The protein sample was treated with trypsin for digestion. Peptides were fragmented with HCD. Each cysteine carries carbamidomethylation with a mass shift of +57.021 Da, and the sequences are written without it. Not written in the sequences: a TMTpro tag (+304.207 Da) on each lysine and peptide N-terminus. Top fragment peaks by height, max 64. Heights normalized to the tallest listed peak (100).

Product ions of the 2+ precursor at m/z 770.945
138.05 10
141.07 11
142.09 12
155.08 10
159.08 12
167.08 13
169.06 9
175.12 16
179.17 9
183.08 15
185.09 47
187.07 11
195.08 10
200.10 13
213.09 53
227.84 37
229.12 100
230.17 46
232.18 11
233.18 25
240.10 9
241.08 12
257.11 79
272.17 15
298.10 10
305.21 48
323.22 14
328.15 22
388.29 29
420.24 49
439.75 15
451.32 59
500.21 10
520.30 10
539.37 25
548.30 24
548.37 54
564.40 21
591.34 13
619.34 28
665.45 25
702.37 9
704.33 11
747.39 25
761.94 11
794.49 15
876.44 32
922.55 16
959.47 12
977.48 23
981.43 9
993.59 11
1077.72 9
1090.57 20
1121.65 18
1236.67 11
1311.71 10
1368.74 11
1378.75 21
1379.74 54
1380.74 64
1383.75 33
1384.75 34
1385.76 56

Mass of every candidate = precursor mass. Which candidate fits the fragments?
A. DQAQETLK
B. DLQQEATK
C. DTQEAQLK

(A)

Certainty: 99%
Labelled peaks: 451.32 = y1; 564.40 = y2; 665.45 = y3; 794.49 = y4; 922.55 = y5; 993.59 = y6; 1121.65 = y7; 420.24 = b1; 548.30 = b2; 619.34 = b3; 747.39 = b4; 876.44 = b5; 977.48 = b6; 1090.57 = b7; 959.47 = b6-H2O; 520.30 = a2; 591.34 = a3; 761.94 = parent-H2O^2; 305.21 = tag ion